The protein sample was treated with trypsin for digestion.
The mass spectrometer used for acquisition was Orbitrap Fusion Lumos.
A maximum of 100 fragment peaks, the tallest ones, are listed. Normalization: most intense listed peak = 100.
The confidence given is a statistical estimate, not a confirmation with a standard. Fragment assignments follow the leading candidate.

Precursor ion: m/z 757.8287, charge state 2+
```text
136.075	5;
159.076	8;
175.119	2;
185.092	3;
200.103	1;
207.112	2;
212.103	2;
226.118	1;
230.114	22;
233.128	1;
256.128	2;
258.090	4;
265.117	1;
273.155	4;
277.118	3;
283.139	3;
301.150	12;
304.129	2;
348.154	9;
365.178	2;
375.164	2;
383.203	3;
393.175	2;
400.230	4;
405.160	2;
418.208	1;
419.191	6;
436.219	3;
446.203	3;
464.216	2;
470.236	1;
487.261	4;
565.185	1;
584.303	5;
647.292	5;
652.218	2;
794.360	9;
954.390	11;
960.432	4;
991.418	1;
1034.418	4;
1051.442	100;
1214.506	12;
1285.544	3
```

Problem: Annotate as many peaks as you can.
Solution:
m/z 175.119: y1
m/z 400.230: y3
m/z 487.261: y4
m/z 647.292: y5
m/z 794.360: y6
m/z 954.390: y7
m/z 1051.442: y8
m/z 1214.506: y9
m/z 1285.544: y10
m/z 159.076: b2
m/z 230.114: b3
m/z 301.150: b4
m/z 464.216: b5
m/z 383.203: y3-NH3
m/z 470.236: y4-NH3
m/z 1034.418: y8-NH3
m/z 212.103: b3-H2O
m/z 283.139: b4-H2O
m/z 446.203: b5-H2O
m/z 273.155: a4
m/z 436.219: a5
m/z 185.092: int(SP)
m/z 200.103: int(GAA)
m/z 226.118: int(PQ)
m/z 258.090: int(PC(cam))
m/z 405.160: int(PC(cam)F)
m/z 565.185: int(PC(cam)FC(cam))
m/z 652.218: int(PC(cam)FC(cam)S)
m/z 136.075: imm. Y

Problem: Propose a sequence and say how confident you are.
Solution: TGAAYPC(cam)FC(cam)SPQR
Estimated probability: 99%
Lower-ranked matches: none

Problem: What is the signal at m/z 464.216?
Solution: The peak at m/z 464.216 is b5: the first 5 residues (TGAAY), charge 1+.

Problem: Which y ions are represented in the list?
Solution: y1, y3, y4, y5, y6, y7, y8, y9 and y10.